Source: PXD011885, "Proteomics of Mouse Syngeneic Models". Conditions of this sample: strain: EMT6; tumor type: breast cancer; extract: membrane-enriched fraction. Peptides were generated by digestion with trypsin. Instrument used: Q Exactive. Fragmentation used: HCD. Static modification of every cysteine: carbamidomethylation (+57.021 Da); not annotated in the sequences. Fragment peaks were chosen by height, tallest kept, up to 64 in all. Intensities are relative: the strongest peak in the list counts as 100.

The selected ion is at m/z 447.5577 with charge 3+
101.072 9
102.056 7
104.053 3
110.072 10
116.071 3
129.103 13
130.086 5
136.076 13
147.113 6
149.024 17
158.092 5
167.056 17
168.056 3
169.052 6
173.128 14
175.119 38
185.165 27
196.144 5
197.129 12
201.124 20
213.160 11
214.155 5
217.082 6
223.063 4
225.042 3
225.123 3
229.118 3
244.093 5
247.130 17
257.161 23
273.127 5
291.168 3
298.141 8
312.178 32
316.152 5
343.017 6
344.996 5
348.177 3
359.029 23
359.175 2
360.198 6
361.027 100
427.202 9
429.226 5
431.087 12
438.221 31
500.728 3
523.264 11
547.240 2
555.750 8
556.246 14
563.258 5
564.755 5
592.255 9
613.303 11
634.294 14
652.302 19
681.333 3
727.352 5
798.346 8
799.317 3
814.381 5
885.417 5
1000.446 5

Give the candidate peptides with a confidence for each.
VLQDASNSVDHR (very strong)

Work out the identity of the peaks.
175.119: y1
312.178: y2
427.202: y3
613.303: y5
727.352: y6
814.381: y7
885.417: y8
1000.446: y9
500.728: y9²⁺
564.755: y10²⁺
213.160: b2
158.092: y1-NH3
555.750: y10-H2O²⁺
556.246: y10-NH3²⁺
185.165: a2
101.072: immonium Q
110.072: immonium H

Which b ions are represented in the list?
b2.